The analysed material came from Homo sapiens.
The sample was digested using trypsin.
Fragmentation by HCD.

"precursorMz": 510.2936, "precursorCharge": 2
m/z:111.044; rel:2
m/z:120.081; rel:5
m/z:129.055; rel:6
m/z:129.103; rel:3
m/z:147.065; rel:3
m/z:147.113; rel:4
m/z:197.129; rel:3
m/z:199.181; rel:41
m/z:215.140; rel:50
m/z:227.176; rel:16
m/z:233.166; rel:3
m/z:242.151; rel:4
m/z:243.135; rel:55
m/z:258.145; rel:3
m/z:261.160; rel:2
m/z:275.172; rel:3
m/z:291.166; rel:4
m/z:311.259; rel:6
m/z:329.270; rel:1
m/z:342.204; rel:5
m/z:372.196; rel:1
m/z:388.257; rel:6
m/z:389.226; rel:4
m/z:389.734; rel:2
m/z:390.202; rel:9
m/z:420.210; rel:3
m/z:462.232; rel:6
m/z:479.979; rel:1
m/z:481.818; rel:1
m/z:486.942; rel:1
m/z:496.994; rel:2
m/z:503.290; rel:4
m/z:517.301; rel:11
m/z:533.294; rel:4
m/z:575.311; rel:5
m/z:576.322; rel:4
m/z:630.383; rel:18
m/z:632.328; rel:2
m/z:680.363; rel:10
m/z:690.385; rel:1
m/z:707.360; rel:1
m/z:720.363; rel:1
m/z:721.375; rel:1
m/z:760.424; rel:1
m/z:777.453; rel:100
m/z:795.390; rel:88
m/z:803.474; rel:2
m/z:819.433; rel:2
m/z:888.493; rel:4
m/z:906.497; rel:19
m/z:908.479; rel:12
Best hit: LQ[Deamidated]FLELQK (prob. 0.99)
Elemental formula: C48H78N10O14 | Theoretical neutral mass: 1018.5699 Da | Matched intensity: 57% | Species: Homo sapiens | Measured neutral mass: 1018.573 Da
Peak identities: immonium F = 120.081, y1-18 = 129.103, y1 = 147.113, a2 = 215.140, int(FL-28) = 233.166, int(LQ) = 242.151, b2 = 243.135, y2-17 = 258.145, int(FL) = 261.160, y2 = 275.172, b3-18 = 372.196, y3 = 388.257, y6^2 = 389.226, b3 = 390.202, b4 = 503.290, y4 = 517.301, y5 = 630.383, b5 = 632.328, y6-17 = 760.424, y6 = 777.453, y7-18 = 888.493, y7 = 906.497